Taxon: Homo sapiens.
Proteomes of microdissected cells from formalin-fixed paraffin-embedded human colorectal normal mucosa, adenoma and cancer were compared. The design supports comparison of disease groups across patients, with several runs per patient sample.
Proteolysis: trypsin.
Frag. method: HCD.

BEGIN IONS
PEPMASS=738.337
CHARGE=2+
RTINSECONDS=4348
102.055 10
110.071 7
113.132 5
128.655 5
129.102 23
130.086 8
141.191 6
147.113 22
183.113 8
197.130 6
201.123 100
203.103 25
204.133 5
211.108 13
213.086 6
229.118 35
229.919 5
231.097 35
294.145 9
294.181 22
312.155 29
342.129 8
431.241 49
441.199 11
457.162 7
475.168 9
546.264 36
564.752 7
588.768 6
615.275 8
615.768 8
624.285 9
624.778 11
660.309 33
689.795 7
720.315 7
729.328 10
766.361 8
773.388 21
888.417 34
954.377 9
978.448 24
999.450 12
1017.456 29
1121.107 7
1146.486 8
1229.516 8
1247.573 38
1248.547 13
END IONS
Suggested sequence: EVTEEDLNN[+0.9840]HFK (95%)
Cleavages seen: 10 of 11
Taxon: Homo sapiens
Measured neutral mass: 1474.659 Da
Stretches of unproven order: E1-V2
Identified fragments:
mz,ion
102.06,a1
110.07,immonium H
129.10,y1-H2O
130.09,y1-NH3
147.11,y1
201.12,a2
203.10,internal-TE-CO
211.11,b2-H2O
213.09,internal-TE-H2O
229.12,b2
231.10,internal-TE
294.18,y2
312.16,b3-H2O
431.24,y3
441.20,b4-H2O
475.17,internal-TEED
546.26,y4
564.75,y9-H2O²⁺
615.28,y10-H2O²⁺
615.77,y10-NH3²⁺
624.29,y10²⁺
660.31,y5
729.33,parent-H2O²⁺
773.39,y6
888.42,y7
999.45,y8-H2O
1017.46,y8
1146.49,y9
1247.57,y10